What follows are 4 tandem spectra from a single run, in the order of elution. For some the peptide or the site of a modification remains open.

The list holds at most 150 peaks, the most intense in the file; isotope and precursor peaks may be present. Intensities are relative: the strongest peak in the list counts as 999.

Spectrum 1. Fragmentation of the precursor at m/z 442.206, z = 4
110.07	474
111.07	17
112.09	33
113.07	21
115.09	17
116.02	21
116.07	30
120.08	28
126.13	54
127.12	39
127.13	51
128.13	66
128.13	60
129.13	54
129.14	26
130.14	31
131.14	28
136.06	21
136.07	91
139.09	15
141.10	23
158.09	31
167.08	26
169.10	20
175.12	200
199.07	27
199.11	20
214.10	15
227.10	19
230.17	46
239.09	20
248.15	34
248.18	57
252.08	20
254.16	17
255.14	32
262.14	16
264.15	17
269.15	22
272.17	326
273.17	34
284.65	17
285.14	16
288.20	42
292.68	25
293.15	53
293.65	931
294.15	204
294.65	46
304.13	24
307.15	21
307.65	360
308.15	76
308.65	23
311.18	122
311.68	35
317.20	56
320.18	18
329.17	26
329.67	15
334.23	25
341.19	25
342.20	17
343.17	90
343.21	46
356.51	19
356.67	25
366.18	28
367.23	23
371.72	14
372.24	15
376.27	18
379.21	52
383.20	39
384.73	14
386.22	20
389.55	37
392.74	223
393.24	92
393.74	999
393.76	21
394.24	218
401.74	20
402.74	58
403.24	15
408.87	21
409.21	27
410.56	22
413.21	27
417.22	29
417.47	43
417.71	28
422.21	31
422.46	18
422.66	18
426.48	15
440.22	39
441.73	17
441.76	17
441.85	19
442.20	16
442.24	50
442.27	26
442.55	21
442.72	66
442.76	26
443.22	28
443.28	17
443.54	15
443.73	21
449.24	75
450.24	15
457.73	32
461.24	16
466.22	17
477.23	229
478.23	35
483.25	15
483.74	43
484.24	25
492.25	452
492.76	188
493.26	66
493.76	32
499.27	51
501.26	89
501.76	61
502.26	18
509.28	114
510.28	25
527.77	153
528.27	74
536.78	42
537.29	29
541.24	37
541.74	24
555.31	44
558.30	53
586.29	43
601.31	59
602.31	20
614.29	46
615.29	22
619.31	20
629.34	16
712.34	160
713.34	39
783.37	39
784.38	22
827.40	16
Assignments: 110.07 imm. H; 111.07 imm. H 13C; 112.09 imm. R-NH3; 126.13 reporter; 127.12 reporter; 127.13 reporter; 128.13 reporter; 128.13 reporter; 129.13 reporter; 129.14 reporter; 130.14 reporter; 131.14 reporter; 136.07 imm. Y; 158.09 y1-NH3; 175.12 y1; 230.17 intact tag; 254.16 y2-H2O; 255.14 y2-NH3; 272.17 y2; 273.17 y2 13C; 307.65 b3++; 308.15 b3++ 13C; 317.20 b1; 341.19 y3-H3PO4; 343.17 b4++; 356.51 b7+++; 379.21 y6-H3PO4++; 383.20 int. PER; 417.71 p-H3PO4++++; 442.20 p++++; 449.24 a2; 450.24 a2 13C; 477.23 b2; 478.23 b2 13C; 492.25 y8-H3PO4++; 492.76 y8-H3PO4++ 13C; 493.26 y8-H3PO4++ 13C2; 493.76 y8-H3PO4++ 13C3; 527.77 y9-H3PO4++; 528.27 y9-H3PO4++ 13C; 541.24 y8++; 541.74 y8++ 13C; 586.29 a3; 601.31 y5-H3PO4; 602.31 y5-H3PO4 13C; 614.29 b3; 615.29 b3 13C
Proposed peptide: (+229.16)-SC(+57.02)HAPERPYS(+79.97)PR (near certain, 99%)
Intensity explained: 42%; Protein: Meiosis regulator and mRNA stability factor 1 isoform X1 (marf1, A0AC58JSS4); Protein's organism: Danio rerio; Residues the ladder does not order: P5-R7, P8-S10

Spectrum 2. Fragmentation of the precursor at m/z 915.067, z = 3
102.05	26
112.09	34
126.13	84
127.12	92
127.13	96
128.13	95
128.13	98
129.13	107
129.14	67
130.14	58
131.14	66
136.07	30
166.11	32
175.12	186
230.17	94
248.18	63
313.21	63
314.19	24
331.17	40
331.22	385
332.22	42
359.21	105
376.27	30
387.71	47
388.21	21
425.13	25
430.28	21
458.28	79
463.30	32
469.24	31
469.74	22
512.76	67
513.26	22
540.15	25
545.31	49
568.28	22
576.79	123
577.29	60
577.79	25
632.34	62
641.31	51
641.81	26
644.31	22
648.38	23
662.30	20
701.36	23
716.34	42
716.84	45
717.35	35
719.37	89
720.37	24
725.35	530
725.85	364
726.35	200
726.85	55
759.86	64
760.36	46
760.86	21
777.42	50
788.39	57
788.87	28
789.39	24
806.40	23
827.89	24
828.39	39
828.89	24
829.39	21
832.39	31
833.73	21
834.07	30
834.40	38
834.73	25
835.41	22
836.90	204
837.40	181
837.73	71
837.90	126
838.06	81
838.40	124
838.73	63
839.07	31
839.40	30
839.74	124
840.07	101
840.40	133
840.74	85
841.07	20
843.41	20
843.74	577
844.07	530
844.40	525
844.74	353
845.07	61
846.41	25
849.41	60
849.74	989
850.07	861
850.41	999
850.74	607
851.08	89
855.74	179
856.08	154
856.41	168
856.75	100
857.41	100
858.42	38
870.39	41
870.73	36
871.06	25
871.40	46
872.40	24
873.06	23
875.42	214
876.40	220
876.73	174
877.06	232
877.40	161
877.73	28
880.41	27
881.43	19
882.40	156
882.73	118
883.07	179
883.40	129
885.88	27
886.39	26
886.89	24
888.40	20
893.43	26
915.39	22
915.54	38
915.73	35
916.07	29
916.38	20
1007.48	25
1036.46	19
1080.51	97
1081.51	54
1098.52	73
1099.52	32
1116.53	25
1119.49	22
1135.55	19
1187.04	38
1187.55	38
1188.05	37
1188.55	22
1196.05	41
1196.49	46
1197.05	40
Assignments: 102.05 imm. E; 112.09 imm. R-NH3; 126.13 reporter; 127.12 reporter; 127.13 reporter; 128.13 reporter; 128.13 reporter; 129.13 reporter; 129.14 reporter; 130.14 reporter; 131.14 reporter; 136.07 imm. Y; 166.11 y2++; 175.12 y1; 230.17 intact tag; 313.21 y2-H2O; 314.19 y2-NH3; 331.17 y5++; 331.22 y2; 332.22 y2 13C; 359.21 b1; 387.71 y6++; 388.21 y6++ 13C; 430.28 a2; 458.28 b2; 469.24 y7++; 469.74 y7++ 13C; 512.76 y8++; 513.26 y8++ 13C; 545.31 b3; 568.28 y9-NH3++; 576.79 y9++; 577.29 y9++ 13C; 577.79 y9++ 13C2; 632.34 b4; 641.31 y10++; 641.81 y10++ 13C; 644.31 y5-NH3; 701.36 b5-H2O; 716.34 y12-H2O++; 716.84 y12-NH3++; 717.35 y12-NH3++ 13C; 719.37 b5; 720.37 b5 13C; 725.35 y12++; 725.85 y12++ 13C; 726.35 y12++ 13C2; 726.85 y12++ 13C3; 759.86 y13-H3PO4++; 760.36 y13-H3PO4++ 13C; 760.86 y13-H3PO4++ 13C2; 788.39 b6-H2O; 789.39 b6-H2O 13C; 806.40 b6; 836.90 y15-H3PO4++; 837.40 y15-H3PO4++ 13C; 837.90 y15-H3PO4++ 13C2; 838.40 y15-H3PO4++ 13C3; 875.42 b7-H3PO4; 882.40 p-H3PO4+++; 882.73 p-H3PO4+++ 13C; 883.07 p-H3PO4+++ 13C2; 883.40 p-H3PO4+++ 13C3; 885.88 y15++; 886.39 y15++ 13C; 886.89 y15++ 13C2; 1007.48 y8-NH3; 1196.49 b10-H3PO4
Proposed peptide: (+229.16)-EVSSSSS(+79.97)PGS(+79.97)PAEQSYLNTDRR (very likely, 90%) / (+229.16)-EVSSSS(+79.97)SPGS(+79.97)PAEQSYLNTDRR (long shot, 10%)
Intensity explained: 38%; Protein: GATA-binding protein 6 (gata6, Q6NW63); Protein's organism: Danio rerio; Residues the ladder does not order: P8-S10, P11-A12, N18-D20

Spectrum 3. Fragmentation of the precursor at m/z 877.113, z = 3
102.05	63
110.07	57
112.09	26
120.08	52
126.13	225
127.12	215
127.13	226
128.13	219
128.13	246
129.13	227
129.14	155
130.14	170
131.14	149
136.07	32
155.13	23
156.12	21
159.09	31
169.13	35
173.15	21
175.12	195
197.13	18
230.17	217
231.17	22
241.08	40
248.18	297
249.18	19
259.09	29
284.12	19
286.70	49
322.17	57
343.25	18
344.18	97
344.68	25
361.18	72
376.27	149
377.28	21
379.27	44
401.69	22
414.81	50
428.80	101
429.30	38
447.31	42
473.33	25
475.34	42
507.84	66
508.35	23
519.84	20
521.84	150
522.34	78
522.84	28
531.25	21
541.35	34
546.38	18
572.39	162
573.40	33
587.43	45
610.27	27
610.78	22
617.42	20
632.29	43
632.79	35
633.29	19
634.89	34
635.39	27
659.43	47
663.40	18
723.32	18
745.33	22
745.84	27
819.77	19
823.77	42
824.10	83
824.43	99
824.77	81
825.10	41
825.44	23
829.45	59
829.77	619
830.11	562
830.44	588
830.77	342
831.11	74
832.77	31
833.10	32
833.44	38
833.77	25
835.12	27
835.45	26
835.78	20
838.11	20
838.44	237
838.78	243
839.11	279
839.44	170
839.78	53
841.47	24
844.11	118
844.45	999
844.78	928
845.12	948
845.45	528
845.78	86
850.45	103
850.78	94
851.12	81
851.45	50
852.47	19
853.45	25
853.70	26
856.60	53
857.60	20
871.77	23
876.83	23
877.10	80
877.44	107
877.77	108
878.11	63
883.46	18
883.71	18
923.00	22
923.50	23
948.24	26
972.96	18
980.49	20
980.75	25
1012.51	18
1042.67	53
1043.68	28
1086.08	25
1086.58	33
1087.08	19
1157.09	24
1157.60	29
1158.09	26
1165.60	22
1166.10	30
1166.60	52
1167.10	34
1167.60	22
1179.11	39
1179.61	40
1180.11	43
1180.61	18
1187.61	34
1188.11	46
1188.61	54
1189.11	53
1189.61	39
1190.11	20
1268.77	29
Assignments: 102.05 imm. E; 112.09 imm. R-NH3; 120.08 imm. F; 126.13 reporter; 127.12 reporter; 127.13 reporter; 128.13 reporter; 128.13 reporter; 129.13 reporter; 129.14 reporter; 130.14 reporter; 131.14 reporter; 159.09 imm. W; 175.12 y1; 230.17 intact tag; 231.17 intact tag 13C; 284.12 int. PEG; 344.18 y6-H3PO4++; 344.68 y6-H3PO4++ 13C; 361.18 y3; 379.27 b3++; 401.69 y7-H3PO4++; 428.80 b4++; 429.30 b4++ 13C; 521.84 b5++; 522.34 b5++ 13C; 522.84 b5++ 13C2; 531.25 y5-H3PO4; 587.43 b1; 632.29 y11-H3PO4++; 632.79 y11-H3PO4++ 13C; 633.29 y11-H3PO4++ 13C2; 634.89 b7++; 635.39 b7++ 13C; 663.40 b8++; 745.33 y13-H3PO4++; 745.84 y13-H3PO4++ 13C; 844.45 p-H3PO4+++; 844.78 p-H3PO4+++ 13C; 845.12 p-H3PO4+++ 13C2; 845.45 p-H3PO4+++ 13C3; 856.60 b4; 857.60 b4 13C; 923.00 b12++; 923.50 b12++ 13C; 972.96 y17-H3PO4++; 1042.67 b5; 1043.68 b5 13C; 1086.08 b15-H3PO4++; 1086.58 b15-H3PO4++ 13C; 1087.08 b15-H3PO4++ 13C2; 1179.11 b17-H3PO4++; 1179.61 b17-H3PO4++ 13C; 1180.11 b17-H3PO4++ 13C2; 1180.61 b17-H3PO4++ 13C3; 1268.77 b7
Proposed peptide: (+229.16)-K(+229.16)LGVWPEGFQEDRTS(+79.97)GER (likely, 80%) / (+229.16)-K(+229.16)LGVWPEGFQEDRT(+79.97)SGER (long shot, 20%)
Protein: Probable RNA-binding protein EIF1AD (eif1ad, Q7SY07); Protein's organism: Danio rerio

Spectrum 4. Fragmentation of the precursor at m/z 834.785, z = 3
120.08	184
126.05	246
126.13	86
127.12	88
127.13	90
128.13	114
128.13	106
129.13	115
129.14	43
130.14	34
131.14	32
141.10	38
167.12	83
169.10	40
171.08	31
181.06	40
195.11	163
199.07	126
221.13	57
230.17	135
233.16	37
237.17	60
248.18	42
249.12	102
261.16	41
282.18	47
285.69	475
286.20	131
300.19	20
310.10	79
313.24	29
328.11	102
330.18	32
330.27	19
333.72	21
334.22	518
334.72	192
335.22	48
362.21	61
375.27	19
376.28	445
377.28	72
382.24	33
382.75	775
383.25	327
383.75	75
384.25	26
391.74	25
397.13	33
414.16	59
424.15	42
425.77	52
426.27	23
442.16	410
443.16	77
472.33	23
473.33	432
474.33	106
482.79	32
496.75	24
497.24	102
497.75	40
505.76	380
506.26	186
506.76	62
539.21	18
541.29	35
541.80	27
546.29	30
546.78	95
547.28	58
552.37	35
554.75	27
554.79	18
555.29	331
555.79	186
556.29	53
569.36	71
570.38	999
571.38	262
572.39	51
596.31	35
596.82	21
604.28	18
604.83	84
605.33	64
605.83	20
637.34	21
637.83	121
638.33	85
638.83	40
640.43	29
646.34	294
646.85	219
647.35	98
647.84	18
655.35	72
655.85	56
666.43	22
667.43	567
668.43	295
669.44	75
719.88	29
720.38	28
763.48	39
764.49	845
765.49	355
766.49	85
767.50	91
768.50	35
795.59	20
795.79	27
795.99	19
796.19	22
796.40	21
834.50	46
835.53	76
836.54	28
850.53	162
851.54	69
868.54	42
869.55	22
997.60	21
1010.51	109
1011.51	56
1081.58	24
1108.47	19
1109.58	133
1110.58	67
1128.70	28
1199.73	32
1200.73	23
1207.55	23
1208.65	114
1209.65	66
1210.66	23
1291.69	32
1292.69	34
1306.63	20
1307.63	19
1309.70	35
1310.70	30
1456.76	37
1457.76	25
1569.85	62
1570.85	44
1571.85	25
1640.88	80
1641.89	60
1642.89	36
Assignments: 120.08 imm. F; 126.13 reporter; 127.12 reporter; 127.13 reporter; 128.13 reporter; 128.13 reporter; 129.13 reporter; 129.14 reporter; 130.14 reporter; 131.14 reporter; 141.10 int. AP-CO; 167.12 int. PP-CO; 169.10 int. AP; 195.11 int. PP; 199.07 b2-H3PO4; 221.13 int. TF-CO; 230.17 intact tag; 233.16 int. FL-CO; 237.17 y2++; 249.12 int. TF; 261.16 int. FL; 282.18 int. LAP; 285.69 y3++; 286.20 y3++ 13C; 300.19 int. VVT; 328.11 b3-H3PO4; 334.22 y4++; 334.72 y4++ 13C; 335.22 y4++ 13C2; 362.21 int. TFL; 376.28 y1; 377.28 y1 13C; 382.75 y5++; 383.25 y5++ 13C; 383.75 y5++ 13C2; 384.25 y5++ 13C3; 442.16 b4-H3PO4; 443.16 b4-H3PO4 13C; 473.33 y2; 474.33 y2 13C; 505.76 b7-H3PO4++; 506.26 b7-H3PO4++ 13C; 506.76 b7-H3PO4++ 13C2; 539.21 b5-H3PO4; 552.37 y3-H2O; 554.75 b7++; 555.29 b8-H3PO4++; 555.79 b8-H3PO4++ 13C; 556.29 b8-H3PO4++ 13C2; 569.36 int. PNK(+229.16); 570.38 y3; 571.38 y3 13C; 572.39 y3 13C2; 604.28 b8++; 604.83 b9-H3PO4++; 605.33 b9-H3PO4++ 13C; 605.83 b9-H3PO4++ 13C2; 655.35 b10-H3PO4++; 655.85 b10-H3PO4++ 13C; 667.43 y4; 668.43 y4 13C; 669.44 y4 13C2; 764.49 y5; 765.49 y5 13C; 766.49 y5 13C2; 767.50 int. PNK(+229.16)VV; 768.50 int. PNK(+229.16)VV 13C; 868.54 int. PNK(+229.16)VVT; 869.55 int. PNK(+229.16)VVT 13C; 1010.51 b7-H3PO4; 1011.51 b7-H3PO4 13C; 1109.58 b8-H3PO4; 1110.58 b8-H3PO4 13C; 1207.55 b8; 1208.65 b9-H3PO4; 1209.65 b9-H3PO4 13C; 1210.66 b9-H3PO4 13C2; 1306.63 b9; 1307.63 b9 13C; 1309.70 b10-H3PO4; 1310.70 b10-H3PO4 13C; 1456.76 b11-H3PO4; 1457.76 b11-H3PO4 13C; 1569.85 b12-H3PO4; 1570.85 b12-H3PO4 13C; 1571.85 b12-H3PO4 13C2; 1640.88 b13-H3PO4; 1641.89 b13-H3PO4 13C; 1642.89 b13-H3PO4 13C2
Proposed peptide: (+42.01)-S(+79.97)SENPNK(+229.16)VVTFLAPPPPK(+229.16) (likely, 65%) / (+42.01)-SS(+79.97)ENPNK(+229.16)VVTFLAPPPPK(+229.16) (long shot, 35%)
Protein: non-specific serine/threonine protein kinase (wnk1b, A0A8M9PXY8); Protein's organism: Danio rerio

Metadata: The sample was sourced from Danio rerio. The study asks how loss of the fatty acid elongase elovl6 rewires lipid and glucose metabolism in zebrafish liver. Livers of wild-type and elovl6 knockout fish (three fish pooled per sample, three samples per genotype) were analysed by transcriptomics, TMT proteomics and TMT phosphoproteomics. These runs are high-pH fractions of one TMT-labelled, phosphopeptide-enriched pool holding both genotypes. Conditions of this sample: material: liver; extract: IMAC phosphopeptide enrichment; tmt mix: wild type and elovl6 knockout livers. Protein digestion was performed with trypsin. MS/MS on Q Exactive Plus, fragmentation by HCD.